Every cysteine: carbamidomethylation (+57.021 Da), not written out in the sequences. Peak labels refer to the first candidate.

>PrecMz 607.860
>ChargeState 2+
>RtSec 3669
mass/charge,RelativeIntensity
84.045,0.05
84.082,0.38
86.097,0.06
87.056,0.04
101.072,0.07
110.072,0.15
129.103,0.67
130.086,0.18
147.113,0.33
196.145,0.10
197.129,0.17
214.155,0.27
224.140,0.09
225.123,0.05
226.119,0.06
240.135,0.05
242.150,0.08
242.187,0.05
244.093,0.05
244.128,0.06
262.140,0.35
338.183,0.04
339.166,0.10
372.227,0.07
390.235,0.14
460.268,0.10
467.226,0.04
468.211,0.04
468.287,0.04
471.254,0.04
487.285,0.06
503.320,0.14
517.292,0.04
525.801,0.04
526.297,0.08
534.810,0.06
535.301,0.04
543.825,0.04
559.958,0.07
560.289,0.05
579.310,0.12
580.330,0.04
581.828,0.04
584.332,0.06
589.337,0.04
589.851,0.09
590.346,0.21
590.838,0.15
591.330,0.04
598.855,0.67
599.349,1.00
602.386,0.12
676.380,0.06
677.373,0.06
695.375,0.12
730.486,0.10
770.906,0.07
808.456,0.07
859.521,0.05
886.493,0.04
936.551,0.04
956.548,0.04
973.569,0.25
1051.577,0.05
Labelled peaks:
m/z 84.05: E-H2O immonium
m/z 84.08: K-NH3 immonium
m/z 86.10: L/I immonium
m/z 87.06: N immonium
m/z 101.07: a1
m/z 129.10: y1-H2O
m/z 130.09: y1-NH3
m/z 147.11: y1
m/z 214.16: a2
m/z 224.14: b2-H2O
m/z 225.12: b2-NH3
m/z 242.15: b2
m/z 242.19: internal LK
m/z 244.09: internal NE
m/z 244.13: y2-H2O
m/z 262.14: y2
m/z 338.18: b3-H2O
m/z 339.17: b3-NH3
m/z 372.23: y3-H2O
m/z 390.24: y3
m/z 467.23: b4-H2O
m/z 468.21: b4-NH3
m/z 468.29: b8-H2O(2+)
m/z 471.25: internal NEKV
m/z 487.29: y8(2+)
m/z 503.32: y4
m/z 525.80: b9-H2O(2+)
m/z 526.30: b9-NH3(2+)
m/z 534.81: b9(2+)
m/z 543.83: y9(2+)
m/z 598.86: p-H2O(2+)
m/z 599.35: p-NH3(2+)
m/z 602.39: y5
m/z 695.38: b6-NH3
m/z 730.49: y6
m/z 808.46: b7-NH3
m/z 859.52: y7
m/z 936.55: b8-NH3
m/z 956.55: y8-NH3
m/z 973.57: y8
m/z 1051.58: b9-NH3
Sequence: QLNEKVLKDK
ID confidence: 0.99
Share of listed intensity explained: 77%; Backbone bonds with an ion: 9 of 9; Protein: WW domain-binding protein 11 (WBP11, Q9Y2W2); Organism: Homo sapiens; Observed mass: 1213.705 Da

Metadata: The sample derives from Homo sapiens. Sample conditions: material: glioblastoma cell line cells. Fragmentation = HCD.